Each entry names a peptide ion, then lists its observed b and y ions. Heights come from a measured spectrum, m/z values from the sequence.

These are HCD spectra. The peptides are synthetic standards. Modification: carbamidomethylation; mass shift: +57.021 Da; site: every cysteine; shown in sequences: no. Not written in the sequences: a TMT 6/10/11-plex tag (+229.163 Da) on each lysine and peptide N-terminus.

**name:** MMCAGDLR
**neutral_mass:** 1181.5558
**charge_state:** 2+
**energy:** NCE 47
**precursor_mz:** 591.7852
m/z	Rel. Int.	ion
175.119	57	y1
288.203	100	y2
361.211	25	b1
492.251	13	b2
531.289	1	y5
652.282	8	b3
723.319	2	b4
780.340	3	b5
822.360	1	y7
895.367	5	b6
//

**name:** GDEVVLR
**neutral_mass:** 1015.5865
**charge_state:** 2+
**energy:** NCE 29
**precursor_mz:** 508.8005
m/z	Rel. Int.	ion
175.119	100	y1
287.192	2	b1
288.203	6	y2
387.271	6	y3
402.219	49	b2
486.340	27	y4
531.261	37	b3
615.382	46	y5
630.330	56	b4
729.398	99	b5
730.409	18	y6
842.482	63	b6
//

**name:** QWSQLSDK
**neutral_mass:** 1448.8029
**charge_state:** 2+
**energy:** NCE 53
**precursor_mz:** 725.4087
m/z	Rel. Int.	ion
358.229	100	b1
376.276	33	y1
491.303	4	y2
544.308	12	b2
578.335	5	y3
631.340	9	b3
759.399	2	b4
//

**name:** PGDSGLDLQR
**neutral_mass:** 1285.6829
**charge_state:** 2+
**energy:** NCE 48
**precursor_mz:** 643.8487
m/z	Rel. Int.	ion
175.119	100	y1
303.178	14	y2
384.244	9	b2
416.262	82	y3
499.271	49	b3
531.289	4	y4
586.303	11	b4
643.325	35	b5
701.394	3	y6
756.409	7	b6
788.426	23	y7
871.436	30	b7
903.453	1	y8
960.474	2	y9
//

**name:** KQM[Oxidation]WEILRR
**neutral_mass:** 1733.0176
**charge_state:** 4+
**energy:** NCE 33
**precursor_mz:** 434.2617
m/z	Rel. Int.	ion
175.119	71	y1
222.656	6	y3 2+
279.198	100	y4 2+
294.218	17	b1 2+
331.220	9	y2
358.247	35	b2 2+
431.765	36	b3 2+
436.759	14	y6 2+
444.304	19	y3
520.643	9	b8 3+
524.804	17	b4 2+
589.326	19	b5 2+
645.868	1	b6 2+
686.431	6	y5
//

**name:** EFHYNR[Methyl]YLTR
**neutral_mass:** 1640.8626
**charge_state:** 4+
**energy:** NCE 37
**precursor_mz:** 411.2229
m/z	Rel. Int.	ion
175.119	27	y1
276.167	10	y2
322.174	6	b3 2+
359.213	100	b1
364.193	3	b6 3+
379.537	16	y8 3+
389.251	13	y3
403.705	3	b4 2+
418.741	25	y6 2+
428.560	2	y9 3+
460.727	4	b5 2+
500.272	91	y7 2+
506.281	57	b2
552.314	21	y4
568.802	11	y8 2+
627.317	2	b7 2+
642.336	4	y9 2+
643.340	10	b3
//

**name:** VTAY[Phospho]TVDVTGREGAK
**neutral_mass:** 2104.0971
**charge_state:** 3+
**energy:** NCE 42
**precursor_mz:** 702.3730
m/z	Rel. Int.	ion
329.239	60	b1
376.276	29	y1
395.243	4	y5 2+
423.753	12	y6 2+
430.286	31	b2
447.313	12	y2
474.277	14	y7 2+
501.323	33	b3
504.334	41	y3
523.811	100	y8 2+
581.325	10	y9 2+
630.859	4	y10 2+
633.377	31	y4
681.383	8	y11 2+
736.871	2	b11 2+
744.353	15	b4
801.392	4	b12 2+
802.898	4	y12 2+
829.903	2	b13 2+
838.416	4	y13 2+
845.401	13	b5
888.940	11	y14 2+
944.469	6	b6
947.547	5	y7
1046.616	5	y8
1059.496	27	b7
1158.565	2	b8
1161.642	5	y9
1260.711	3	y10
1361.759	3	y11
1675.825	1	y13
//